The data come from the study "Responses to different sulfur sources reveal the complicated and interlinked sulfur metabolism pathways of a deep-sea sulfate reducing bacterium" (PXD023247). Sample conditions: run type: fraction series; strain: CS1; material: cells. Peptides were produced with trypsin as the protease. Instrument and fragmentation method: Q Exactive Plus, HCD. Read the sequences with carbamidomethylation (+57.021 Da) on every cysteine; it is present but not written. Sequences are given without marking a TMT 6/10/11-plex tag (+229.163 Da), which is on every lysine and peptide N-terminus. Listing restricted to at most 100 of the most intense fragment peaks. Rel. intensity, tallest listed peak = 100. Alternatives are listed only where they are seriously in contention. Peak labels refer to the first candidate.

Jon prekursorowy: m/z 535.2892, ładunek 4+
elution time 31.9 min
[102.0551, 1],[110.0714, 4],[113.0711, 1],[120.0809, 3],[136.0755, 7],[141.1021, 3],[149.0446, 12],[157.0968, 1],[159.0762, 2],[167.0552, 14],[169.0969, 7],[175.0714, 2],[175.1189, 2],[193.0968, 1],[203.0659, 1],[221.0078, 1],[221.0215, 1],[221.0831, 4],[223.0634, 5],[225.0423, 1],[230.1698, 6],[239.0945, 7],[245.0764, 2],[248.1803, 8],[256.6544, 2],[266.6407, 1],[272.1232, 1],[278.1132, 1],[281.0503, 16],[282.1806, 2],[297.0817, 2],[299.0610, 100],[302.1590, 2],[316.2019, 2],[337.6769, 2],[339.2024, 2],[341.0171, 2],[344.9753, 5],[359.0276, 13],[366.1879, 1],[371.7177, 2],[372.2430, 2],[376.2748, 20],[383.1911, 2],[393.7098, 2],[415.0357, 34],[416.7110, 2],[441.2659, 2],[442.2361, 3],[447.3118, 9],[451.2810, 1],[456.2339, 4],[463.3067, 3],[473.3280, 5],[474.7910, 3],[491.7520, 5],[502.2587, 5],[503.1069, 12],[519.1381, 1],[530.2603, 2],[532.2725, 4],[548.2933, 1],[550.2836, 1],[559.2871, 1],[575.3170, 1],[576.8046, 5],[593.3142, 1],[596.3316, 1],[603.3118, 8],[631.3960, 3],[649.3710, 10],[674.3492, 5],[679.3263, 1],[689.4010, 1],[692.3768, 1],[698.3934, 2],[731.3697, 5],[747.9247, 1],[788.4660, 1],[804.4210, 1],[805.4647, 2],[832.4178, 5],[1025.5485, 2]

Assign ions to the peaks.
376.2748 y1+ +K | 447.3118 y2+ +A | 649.3710 y4+ +DS | 805.4647 y6+ +GV | 1025.5485 y8+ +GY | 372.2430 b2+ +AA | 532.2725 b3+ +C | 603.3118 b4+ +A | 674.3492 b5+ +A | 731.3697 b6+ +G | 832.4178 b7+ +T | 596.3316 y10-H2O++ | 575.3170 a4+ | 804.4210 a7+ | 136.0755 immonium Y | 230.1698 cleaved tag

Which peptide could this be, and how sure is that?
AACAAGTPAIGYGVDSAK
Match probability: 99%
Lower-ranked matches: none

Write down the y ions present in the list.
y1, y2, y4, y6 and y8.

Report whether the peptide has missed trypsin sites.
No missed sites.